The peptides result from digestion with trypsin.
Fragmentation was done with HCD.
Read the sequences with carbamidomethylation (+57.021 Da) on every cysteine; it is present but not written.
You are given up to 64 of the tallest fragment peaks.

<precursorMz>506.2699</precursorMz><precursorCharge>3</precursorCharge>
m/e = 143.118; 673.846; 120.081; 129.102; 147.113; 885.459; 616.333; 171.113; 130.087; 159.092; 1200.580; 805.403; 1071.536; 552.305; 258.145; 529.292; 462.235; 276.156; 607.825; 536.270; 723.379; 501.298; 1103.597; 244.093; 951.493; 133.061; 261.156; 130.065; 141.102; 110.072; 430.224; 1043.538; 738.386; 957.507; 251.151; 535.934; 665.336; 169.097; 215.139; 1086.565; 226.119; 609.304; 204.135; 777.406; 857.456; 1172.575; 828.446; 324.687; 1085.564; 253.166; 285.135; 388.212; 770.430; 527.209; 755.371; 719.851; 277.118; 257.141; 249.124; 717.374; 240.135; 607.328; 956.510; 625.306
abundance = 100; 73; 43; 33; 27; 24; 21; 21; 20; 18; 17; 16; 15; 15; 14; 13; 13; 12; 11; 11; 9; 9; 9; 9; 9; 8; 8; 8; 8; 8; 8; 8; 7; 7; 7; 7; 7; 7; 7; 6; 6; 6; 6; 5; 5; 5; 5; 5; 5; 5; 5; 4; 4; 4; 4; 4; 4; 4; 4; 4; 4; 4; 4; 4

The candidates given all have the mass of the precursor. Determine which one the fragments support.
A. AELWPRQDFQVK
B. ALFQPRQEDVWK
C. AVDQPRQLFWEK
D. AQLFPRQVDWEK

C; AVDQPRQLFWEK. The counts of b and y ions that match are 3 for A, 2 for B, 10 for C and 4 for D.

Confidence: near certain
Fragment ions:
147.113: y(1)
276.156: y(2)
462.235: y(3)
609.304: y(4)
1103.597: y(8)
552.305: y(8)++
616.333: y(9)++
673.846: y(10)++
723.379: y(11)++
171.113: b(2)
129.102: y(1)-H2O
130.087: y(1)-NH3
1086.565: y(8)-NH3
607.328: y(9)-H2O++
607.825: y(9)-NH3++
665.336: y(10)-NH3++
777.406: b(7)-H2O
143.118: a(2)
258.145: a(3)
226.119: internal QP
244.093: internal DQ
120.081: imm. F
159.092: imm. W
Probable co-eluting peptide: LRCVFELPAENDKPHDVEINK, charge 5, m/z 505.46; its peaks: y(2) 261.156, b(3) 430.224, b(4) 529.292, y(6) 717.374, b(6) 805.403, y(8) 951.493